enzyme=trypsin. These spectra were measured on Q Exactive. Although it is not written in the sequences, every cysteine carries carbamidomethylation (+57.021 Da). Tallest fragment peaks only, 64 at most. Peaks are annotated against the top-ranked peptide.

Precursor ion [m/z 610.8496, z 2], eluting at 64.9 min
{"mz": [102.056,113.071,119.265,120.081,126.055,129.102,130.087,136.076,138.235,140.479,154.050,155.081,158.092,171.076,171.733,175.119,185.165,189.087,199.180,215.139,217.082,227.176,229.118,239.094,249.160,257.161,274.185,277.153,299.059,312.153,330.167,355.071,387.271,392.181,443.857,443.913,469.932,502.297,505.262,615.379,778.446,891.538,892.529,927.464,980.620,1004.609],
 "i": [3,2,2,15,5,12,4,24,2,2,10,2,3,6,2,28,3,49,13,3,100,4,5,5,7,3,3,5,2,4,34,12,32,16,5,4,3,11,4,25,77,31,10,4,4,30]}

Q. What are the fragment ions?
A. 175.119 y1 +R, 274.185 y2 +V, 387.271 y3 +I, 502.297 y4 +D, 615.379 y5 +L, 778.446 y6 +Y, 891.538 y7 +L, 1004.609 y8 +L, 217.082 b2 +SE, 330.167 b3 +L, 158.092 y1-NH3, 257.161 y2-NH3, 312.153 b3-H2O, 189.087 a2, 199.180 LL-CO internal, 227.176 LL internal, 229.118 LD internal, 249.160 LY-CO internal, 277.153 LY internal, 392.181 YLD internal, 505.262 LYLD internal, 102.056 imm E, 136.076 imm Y

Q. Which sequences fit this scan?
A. SELLYLDIVR
Confidence in the match: very strong, 98%
Next best: none

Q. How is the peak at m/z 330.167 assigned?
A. Ion: b3. m/z: 330.167. Corresponds to the first 3 residues (SEL), charge 1+.

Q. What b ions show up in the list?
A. b2 and b3.

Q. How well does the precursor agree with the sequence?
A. Expected m/z 610.8479; deviation +2.8 ppm.